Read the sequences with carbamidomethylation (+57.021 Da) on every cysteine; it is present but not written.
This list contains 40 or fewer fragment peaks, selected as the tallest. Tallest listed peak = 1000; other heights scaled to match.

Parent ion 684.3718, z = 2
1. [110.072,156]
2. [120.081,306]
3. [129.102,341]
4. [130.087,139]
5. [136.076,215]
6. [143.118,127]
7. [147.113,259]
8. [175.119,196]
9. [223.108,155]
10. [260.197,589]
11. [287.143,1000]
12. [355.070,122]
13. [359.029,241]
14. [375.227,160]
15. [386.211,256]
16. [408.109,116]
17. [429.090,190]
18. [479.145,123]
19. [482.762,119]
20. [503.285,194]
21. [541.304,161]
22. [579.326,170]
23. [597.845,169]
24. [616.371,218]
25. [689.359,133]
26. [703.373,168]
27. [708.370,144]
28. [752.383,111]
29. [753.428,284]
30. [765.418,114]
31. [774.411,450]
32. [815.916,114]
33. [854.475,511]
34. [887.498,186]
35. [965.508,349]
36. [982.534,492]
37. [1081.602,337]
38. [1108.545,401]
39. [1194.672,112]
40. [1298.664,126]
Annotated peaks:
110.072 → H immonium
129.102 → y1-18
130.087 → y1-17
147.113 → y1
260.197 → y2
287.143 → b2
375.227 → y3
386.211 → b3
482.762 → y8-18^2+
503.285 → y4
541.304 → y9^2+
597.845 → y10^2+
616.371 → y5
752.383 → b6
753.428 → y6
854.475 → y7
965.508 → y8-17
982.534 → y8
1081.602 → y9
1108.545 → b9
What it could be:
#1 (ac)-MLVQTHLQDLK | 0.99
Calculated mass: 1366.7279 Da; From protein: Septin-1 (SEPTIN1, Q8WYJ6); Residues: 273-283; Measured neutral mass: 1366.729 Da

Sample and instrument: The sample is from Homo sapiens. Cleaved with trypsin. Dissociation method: HCD.